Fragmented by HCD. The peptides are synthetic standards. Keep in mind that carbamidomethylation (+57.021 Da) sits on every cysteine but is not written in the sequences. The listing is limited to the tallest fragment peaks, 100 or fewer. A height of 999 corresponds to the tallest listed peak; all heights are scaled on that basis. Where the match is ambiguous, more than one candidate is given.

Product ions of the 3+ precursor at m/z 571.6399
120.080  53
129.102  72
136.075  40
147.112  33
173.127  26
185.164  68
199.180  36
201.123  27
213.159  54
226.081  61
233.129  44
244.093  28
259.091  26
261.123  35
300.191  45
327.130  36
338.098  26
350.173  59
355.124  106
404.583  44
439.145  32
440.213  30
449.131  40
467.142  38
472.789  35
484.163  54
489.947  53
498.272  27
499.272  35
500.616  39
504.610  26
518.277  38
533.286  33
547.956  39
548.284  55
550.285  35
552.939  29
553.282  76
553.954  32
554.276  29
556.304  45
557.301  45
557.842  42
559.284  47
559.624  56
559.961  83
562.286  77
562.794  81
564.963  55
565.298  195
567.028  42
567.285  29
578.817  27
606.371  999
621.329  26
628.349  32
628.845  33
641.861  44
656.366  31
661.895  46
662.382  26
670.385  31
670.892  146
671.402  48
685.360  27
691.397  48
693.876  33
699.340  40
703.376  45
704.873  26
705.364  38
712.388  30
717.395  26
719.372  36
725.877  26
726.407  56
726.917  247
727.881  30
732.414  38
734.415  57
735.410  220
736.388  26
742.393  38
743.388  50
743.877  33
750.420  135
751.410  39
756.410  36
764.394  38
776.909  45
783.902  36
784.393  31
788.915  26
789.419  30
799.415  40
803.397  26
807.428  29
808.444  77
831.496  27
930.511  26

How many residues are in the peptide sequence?
A total of 16 residues.

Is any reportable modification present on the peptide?
None.

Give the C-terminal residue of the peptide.
Lysine, symbol K.

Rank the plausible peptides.
ENEEPGILVATKDGLK 99%

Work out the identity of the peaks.
y1-H2O+ = 129.102, y1+ = 147.112, b2-H2O+ = 226.081, b2+ = 244.093, y3-NH3+ = 300.191, b3-H2O+ = 355.124, y9++ = 472.789, b4-H2O+ = 484.163, y11++ = 557.842, y12++ = 606.371, y13-H2O++ = 661.895, y13-NH3++ = 662.382, y13++ = 670.892, y14-H2O++ = 726.407, y7+ = 732.414, y14++ = 735.410, b15++ = 783.902, y8+ = 831.496

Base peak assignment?
Ion: y12++. m/z: 606.371. Corresponds to the last 12 residues (PGILVATKDGLK), charge 2+.

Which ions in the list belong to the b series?
b2 and b15.